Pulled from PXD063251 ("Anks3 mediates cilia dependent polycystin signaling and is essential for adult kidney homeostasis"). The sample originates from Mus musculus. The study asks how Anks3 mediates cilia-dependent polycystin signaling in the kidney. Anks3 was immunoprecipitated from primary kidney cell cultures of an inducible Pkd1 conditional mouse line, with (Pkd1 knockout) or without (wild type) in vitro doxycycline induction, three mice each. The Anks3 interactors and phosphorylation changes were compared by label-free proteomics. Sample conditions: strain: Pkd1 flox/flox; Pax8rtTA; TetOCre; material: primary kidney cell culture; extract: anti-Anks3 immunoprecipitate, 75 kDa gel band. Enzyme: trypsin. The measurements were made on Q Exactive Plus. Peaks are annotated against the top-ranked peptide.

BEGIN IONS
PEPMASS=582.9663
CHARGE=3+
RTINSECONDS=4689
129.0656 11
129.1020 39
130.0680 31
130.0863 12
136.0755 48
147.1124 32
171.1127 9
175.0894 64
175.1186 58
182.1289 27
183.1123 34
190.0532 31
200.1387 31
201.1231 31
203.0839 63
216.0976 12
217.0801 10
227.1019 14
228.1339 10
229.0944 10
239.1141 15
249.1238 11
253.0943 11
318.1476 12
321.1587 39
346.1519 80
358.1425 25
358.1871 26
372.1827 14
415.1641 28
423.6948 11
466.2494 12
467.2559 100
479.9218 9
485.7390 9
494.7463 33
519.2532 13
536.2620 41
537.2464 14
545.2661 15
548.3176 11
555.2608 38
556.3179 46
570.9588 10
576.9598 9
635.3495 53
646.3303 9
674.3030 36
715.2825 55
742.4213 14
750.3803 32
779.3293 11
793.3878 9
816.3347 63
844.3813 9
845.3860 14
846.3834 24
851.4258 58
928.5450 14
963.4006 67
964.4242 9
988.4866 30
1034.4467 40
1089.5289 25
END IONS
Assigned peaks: y1 +R = 175.1186, y4 +PYI = 548.3176, y5 +S = 635.3495, y6 +D = 750.3803, y7 +T = 851.4258, y8 +H = 988.4866, y8^2 = 494.7463, y9 +T = 1089.5289, b2 +QV = 228.1339, y8-H2O^2 = 485.7390, y9-H2O^2 = 536.2620, b3-NH3 = 358.1425, b4-NH3 = 415.1641, a2 = 200.1387, parent-H2O^3 = 576.9598, internal M(ox)GL = 318.1476, Y immonium = 136.0755
First choice: QVM(ox)GLITHTDSPYIR
ID confidence: very high, 99%
Modified residues: oxidation on M3
Molecular formula: C76H123N21O24S
Calculated mass: 1745.8771 Da
Precursor mass error: +0.0 ppm
Bond coverage: 8 of 14
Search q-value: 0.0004
Protein: Pre-mRNA-splicing factor 38B (Prpf38b, Q80SY5)
Residues: 145-159
Organism: Mus musculus
Measured neutral mass: 1745.877 Da
Stretches of unproven order: Q1-V2, M3-I6, P12-I14